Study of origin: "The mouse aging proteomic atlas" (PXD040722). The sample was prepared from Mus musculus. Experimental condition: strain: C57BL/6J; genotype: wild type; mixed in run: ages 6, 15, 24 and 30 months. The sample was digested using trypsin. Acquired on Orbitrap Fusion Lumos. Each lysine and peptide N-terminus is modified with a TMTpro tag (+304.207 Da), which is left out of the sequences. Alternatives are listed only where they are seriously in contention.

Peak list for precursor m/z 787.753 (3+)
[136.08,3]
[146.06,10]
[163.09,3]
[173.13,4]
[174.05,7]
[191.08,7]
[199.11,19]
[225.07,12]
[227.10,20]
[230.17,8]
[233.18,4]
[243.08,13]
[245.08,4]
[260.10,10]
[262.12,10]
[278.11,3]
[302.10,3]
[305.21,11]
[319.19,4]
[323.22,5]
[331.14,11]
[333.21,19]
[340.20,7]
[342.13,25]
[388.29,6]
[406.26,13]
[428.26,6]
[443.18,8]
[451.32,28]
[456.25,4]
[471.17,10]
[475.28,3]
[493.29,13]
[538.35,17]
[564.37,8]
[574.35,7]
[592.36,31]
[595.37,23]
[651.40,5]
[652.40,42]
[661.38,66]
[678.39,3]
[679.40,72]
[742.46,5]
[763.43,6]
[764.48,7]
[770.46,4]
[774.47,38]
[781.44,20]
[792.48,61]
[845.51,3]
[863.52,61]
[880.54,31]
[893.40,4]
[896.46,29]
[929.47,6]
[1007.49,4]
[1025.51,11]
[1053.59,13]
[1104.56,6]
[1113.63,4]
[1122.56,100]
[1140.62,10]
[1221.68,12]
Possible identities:
* TSVSLAW[Trp->Kynurenin]SVPEDEGGSK (prob. 0.90)
PTMs: oxidation to kynurenine on W7
Molecular formula: C90[13C]14H167N21[15N]4O36
Intensity explained: 81%
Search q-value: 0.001
From protein: Titin (Ttn, A2ASS6)
Protein positions: 31836-31852
Species: Mus musculus
Neutral mass: 2360.237 Da
Annotated peaks: 451.32 is y1; 538.35 is y2; 595.37 is y3; 652.40 is y4; 781.44 is y5; 896.46 is y6; 1025.51 is y7; 1122.56 is y8; 406.26 is b1; 493.29 is b2; 592.36 is b3; 679.40 is b4; 792.48 is b5; 863.52 is b6; 1053.59 is b7; 1140.62 is b8; 763.43 is y5-H2O; 1007.49 is y7-H2O; 1104.56 is y8-H2O; 475.28 is b2-H2O; 574.35 is b3-H2O; 661.38 is b4-H2O; 774.47 is b5-H2O; 845.51 is b6-H2O; 1221.68 is b9-H2O; 564.37 is a3; 651.40 is a4; 764.48 is a5; 199.11 is int(PE-CO); 227.10 is int(PE); 245.08 is int(ED); 260.10 is int(W[Trp->Kynurenin]S-H2O); 262.12 is int(AW[Trp->Kynurenin]); 278.11 is int(W[Trp->Kynurenin]S); 302.10 is int(DEG); 342.13 is int(PED); 471.17 is int(PEDE); 305.21 is intact tag